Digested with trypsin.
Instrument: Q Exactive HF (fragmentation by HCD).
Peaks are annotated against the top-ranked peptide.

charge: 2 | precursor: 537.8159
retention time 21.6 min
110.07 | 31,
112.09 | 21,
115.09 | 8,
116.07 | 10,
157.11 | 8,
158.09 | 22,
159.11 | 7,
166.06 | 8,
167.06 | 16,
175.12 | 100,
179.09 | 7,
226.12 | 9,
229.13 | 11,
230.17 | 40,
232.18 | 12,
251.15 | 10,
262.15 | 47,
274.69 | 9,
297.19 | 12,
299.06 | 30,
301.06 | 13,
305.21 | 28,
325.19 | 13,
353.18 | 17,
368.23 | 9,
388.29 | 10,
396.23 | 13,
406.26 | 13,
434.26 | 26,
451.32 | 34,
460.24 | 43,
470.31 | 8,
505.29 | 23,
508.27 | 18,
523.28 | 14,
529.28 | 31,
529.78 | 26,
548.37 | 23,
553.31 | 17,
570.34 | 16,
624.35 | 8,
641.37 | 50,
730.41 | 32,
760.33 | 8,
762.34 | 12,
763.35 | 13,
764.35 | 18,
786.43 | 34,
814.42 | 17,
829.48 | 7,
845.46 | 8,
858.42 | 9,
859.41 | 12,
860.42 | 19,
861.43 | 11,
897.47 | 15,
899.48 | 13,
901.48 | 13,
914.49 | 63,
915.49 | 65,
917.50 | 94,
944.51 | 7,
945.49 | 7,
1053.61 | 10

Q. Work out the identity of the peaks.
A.
imm. R-17: 112.09
y_1-18: 157.11
y_1-17: 158.09
y_1: 175.12
int. PAG: 226.12
y_2-17: 229.13
cleaved tag: 305.21
int. PAGV: 325.19
int. PAGVA: 396.23
a_1: 406.26
b_1: 434.26
b_2: 505.29
y_6-17: 553.31
y_6: 570.34
y_7-17: 624.35
y_7: 641.37
b_5: 730.41
b_6: 829.48

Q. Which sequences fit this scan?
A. (tmtpro)-EAPAGVAR
Certainty: almost certain, 99%

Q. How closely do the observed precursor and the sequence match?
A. Calculation gives m/z 537.8150, hence an error of +1.7 ppm.

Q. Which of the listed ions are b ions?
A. b1, b2, b5 and b6.

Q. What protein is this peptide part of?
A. (thale cress) hypothetical protein (AXX17_At3g09720, A0A384KII4), residues 132 to 139.